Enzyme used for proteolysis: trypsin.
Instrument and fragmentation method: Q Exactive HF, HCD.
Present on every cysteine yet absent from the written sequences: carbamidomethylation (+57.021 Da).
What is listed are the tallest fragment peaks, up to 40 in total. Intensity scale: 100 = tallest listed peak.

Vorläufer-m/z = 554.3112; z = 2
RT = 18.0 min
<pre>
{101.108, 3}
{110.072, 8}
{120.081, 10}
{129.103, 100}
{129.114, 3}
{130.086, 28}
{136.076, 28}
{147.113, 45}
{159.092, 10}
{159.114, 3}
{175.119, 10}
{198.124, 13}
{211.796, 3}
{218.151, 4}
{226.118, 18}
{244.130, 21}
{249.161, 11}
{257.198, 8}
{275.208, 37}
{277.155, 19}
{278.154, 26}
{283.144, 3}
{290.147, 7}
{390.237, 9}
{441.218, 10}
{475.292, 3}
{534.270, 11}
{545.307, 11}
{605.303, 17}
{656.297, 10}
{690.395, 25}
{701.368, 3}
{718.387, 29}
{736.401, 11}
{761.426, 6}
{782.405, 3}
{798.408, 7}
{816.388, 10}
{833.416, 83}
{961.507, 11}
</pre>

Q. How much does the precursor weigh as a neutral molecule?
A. 1106.608 Da, i.e. (m/z − 1.00728) × 2.

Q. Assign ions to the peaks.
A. 147.113 = y1 +K, 275.208 = y2 +K, 390.237 = y3 +D, 534.270 = b4, 605.303 = b5 +A, 718.387 = b6 +L, 833.416 = b7 +D, 961.507 = b8 +K, 129.103 = y1-H2O, 130.086 = y1-NH3, 257.198 = y2-H2O, 701.368 = b6-NH3, 816.388 = b7-NH3, 129.114 = a1, 690.395 = a6, 545.307 = precursor-H2O++, 244.130 = internal DK, 101.108 = K immonium, 120.081 = F immonium

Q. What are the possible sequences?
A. RFTEALDKK (99%)